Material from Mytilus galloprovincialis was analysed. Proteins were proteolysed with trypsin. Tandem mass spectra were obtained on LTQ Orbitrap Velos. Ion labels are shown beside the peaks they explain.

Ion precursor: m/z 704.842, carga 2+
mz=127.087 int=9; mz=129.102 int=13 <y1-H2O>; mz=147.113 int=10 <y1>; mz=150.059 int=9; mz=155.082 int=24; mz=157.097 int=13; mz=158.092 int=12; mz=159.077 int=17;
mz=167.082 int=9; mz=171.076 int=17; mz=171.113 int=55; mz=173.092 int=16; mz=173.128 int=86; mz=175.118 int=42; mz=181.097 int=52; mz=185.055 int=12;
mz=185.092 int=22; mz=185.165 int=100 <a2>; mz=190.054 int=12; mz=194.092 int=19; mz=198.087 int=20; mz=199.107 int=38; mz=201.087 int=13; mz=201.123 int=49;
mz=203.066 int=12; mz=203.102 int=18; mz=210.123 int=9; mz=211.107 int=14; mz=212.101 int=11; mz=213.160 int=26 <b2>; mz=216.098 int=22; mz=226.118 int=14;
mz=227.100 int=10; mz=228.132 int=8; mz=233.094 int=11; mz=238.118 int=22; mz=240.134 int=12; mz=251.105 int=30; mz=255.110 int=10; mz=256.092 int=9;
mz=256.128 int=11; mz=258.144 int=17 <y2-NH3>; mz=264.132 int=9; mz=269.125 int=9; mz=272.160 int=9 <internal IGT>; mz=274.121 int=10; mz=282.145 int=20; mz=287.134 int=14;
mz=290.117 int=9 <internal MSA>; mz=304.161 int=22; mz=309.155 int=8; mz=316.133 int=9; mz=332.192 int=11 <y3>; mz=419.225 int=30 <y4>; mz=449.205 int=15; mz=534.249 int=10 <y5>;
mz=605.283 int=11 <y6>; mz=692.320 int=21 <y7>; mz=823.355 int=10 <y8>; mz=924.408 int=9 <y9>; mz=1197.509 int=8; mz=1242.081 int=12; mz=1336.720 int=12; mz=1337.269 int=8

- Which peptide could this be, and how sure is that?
  VIGTNTMSADSGQK (confidence 99%)

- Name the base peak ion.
  Assignment for m/z 185.165: a2, i.e. the first 2 residues (VI), charge 1+, minus CO.

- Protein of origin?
  Uncharacterized protein (MGAL_10B082883, A0A8B6GK87), residues 1545 to 1558.

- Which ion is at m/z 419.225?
  The m/z 419.225 peak is y4, meaning the last 4 residues (SGQK), charge 1+.